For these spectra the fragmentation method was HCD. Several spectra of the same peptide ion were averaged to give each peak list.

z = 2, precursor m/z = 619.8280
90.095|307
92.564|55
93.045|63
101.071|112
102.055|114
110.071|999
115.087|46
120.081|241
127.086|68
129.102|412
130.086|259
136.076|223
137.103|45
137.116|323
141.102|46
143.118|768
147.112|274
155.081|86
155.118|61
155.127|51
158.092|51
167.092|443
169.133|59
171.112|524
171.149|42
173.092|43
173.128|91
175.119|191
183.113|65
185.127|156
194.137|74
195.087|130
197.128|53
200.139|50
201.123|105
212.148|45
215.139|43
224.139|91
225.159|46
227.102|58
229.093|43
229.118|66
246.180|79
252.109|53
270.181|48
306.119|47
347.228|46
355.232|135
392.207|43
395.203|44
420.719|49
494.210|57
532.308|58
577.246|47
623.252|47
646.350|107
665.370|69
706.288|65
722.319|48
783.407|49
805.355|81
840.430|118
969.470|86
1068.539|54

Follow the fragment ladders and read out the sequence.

The 2+ precursor at m/z 619.8280 corresponds to a neutral mass of 1237.641 Da.

The y ions, taken from the C-terminus, build up from water plus a proton (19.018):
y1 147.112: +128.094 = K
y2 246.180: +99.068 = V
y3 347.228: +101.048 = T
y5 532.308: +185.080 = possibly A + N, or G + Q (order not shown)
y6 646.350: +114.042 = N
y7 783.407: +137.057 = H
y8 840.430: +57.023 = G
y9 969.470: +129.040 = E
y10 1068.539: +99.069 = V
From the last y ion to the whole peptide (MH+): 170.11 = possibly A + V, or G + L/I (order not shown)

From the N-terminus, the b series, with one proton (1.007) as its origin:
b2 171.112: +170.105 = possibly A + V, or G + L/I (order not shown)
b3 270.181: +99.069 = V

Reading, N- to C-terminus: <gap 170.105>VEGHN<gap 185.080>TVK (unresolved stretches are given as masses).

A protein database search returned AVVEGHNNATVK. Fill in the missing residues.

Gap 170.105 -> AV (170.106)
Gap 185.080 -> NA (185.080)
Peptide mass: 1237.641 Da (calculated).

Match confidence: near certain, 99%
What each peak is: imm E at 102.055; imm H at 110.071; y1-18 at 129.102; y1-17 at 130.086; a2 at 143.118; y1 at 147.112; int(AT-18) at 155.081; int(GH-28) at 167.092; b2 at 171.112; int(AT) at 173.092; int(TV-28) at 173.128; int(TV-18) at 183.113; int(GH) at 195.087; int(TV) at 201.123; int(NN) at 229.093; int(VE) at 229.118; y2 at 246.180; int(HN) at 252.109; b3 at 270.181; y3 at 347.228; y7(2+) at 392.207; y8(2+) at 420.719; y5 at 532.308; y6 at 646.350; y7 at 783.407; y8 at 840.430; y9 at 969.470; y10 at 1068.539